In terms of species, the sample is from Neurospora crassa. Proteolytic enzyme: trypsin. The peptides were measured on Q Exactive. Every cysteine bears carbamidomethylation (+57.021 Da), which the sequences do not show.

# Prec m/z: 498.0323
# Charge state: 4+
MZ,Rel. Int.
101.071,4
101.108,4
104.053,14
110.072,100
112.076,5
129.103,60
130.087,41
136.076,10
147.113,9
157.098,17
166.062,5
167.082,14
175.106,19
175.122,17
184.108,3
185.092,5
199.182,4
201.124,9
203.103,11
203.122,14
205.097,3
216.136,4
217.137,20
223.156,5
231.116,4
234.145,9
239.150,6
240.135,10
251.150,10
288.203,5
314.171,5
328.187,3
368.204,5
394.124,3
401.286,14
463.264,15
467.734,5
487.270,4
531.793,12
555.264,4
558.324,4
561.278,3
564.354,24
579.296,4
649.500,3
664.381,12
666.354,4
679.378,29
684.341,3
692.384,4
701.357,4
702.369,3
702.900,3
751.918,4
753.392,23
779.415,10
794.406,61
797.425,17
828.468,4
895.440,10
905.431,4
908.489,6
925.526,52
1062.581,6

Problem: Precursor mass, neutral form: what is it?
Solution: A neutral mass of 1988.100 Da follows from (m/z − 1.00728) × 4.

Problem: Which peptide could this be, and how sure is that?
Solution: KQMVVDILHPNRPNISK
Certainty: 99%

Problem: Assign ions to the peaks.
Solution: 147.11 y1, 234.15 y2, 558.32 y5, 828.47 y7, 925.53 y8, 463.26 y8++, 1062.58 y9, 531.79 y9++, 751.92 y13++, 487.27 b4, 129.10 y1-H2O, 130.09 y1-NH3, 216.14 y2-H2O, 908.49 y8-NH3, 239.15 b2-H2O, 240.14 b2-NH3, 684.34 b6-NH3, 797.43 b7-NH3, 101.11 a1, 201.12 int IS, 203.12 int MV-CO, 223.16 int LH-CO, 231.12 int MV, 251.15 int LH, 314.17 int VVD, 328.19 int VDI, 368.20 int PNR, 579.30 int PNRPN, 692.38 int PNRPNI, 101.07 imm. Q, 104.05 imm. M, 110.07 imm. H

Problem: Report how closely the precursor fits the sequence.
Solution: Using the theoretical m/z of 498.0320, one obtains an error of +0.6 ppm.

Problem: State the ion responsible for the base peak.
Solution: m/z 110.072 = imm. H; the immonium ion of histidine.